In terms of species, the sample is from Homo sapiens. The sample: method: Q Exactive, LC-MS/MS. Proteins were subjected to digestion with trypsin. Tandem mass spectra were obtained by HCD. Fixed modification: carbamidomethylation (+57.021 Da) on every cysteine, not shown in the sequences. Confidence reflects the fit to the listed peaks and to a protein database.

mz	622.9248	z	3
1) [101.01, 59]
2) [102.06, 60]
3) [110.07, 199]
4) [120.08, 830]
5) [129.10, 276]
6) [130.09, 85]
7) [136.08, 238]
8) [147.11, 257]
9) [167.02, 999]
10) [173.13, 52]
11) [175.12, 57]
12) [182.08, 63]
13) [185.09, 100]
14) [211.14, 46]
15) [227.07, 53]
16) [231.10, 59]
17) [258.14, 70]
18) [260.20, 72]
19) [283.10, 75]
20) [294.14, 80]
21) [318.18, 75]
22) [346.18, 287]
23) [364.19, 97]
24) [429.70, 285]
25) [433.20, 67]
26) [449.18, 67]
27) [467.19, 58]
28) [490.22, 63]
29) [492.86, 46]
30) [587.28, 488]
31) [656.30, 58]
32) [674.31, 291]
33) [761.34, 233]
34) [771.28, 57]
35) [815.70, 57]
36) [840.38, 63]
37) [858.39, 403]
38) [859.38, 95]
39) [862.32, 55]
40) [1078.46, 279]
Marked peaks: y1 at 147.11 | y3 at 318.18 | y4 at 433.20 | y5 at 490.22 | y6 at 587.28 | y6^2+ at 294.14 | y7 at 674.31 | y8 at 761.34 | y9 at 858.39 | y9^2+ at 429.70 | y1-H2O at 129.10 | y1-NH3 at 130.09 | y7-H2O at 656.30 | y9-H2O at 840.38 | b3-H2O at 283.10 | a1 at 102.06 | internal PS at 185.09 | internal TE at 231.10 | immonium F at 120.08
Potential peptides:
#1 EGNTTEDDFPSSPGN(deam)GNK | 0.95
Modified residues: deamidation on N15
Calculated monoisotopic mass: 1865.7551 Da
Mass error: -1.4 ppm
Share of listed intensity explained: 56%
Backbone bonds with an ion: 8 of 17
Protein: Pre-mRNA-splicing regulator WTAP (WTAP, Q15007)
Species: Homo sapiens
Precursor neutral mass: 1865.753 Da
Order not fixed by the main ion series: E1-F9, G16-N17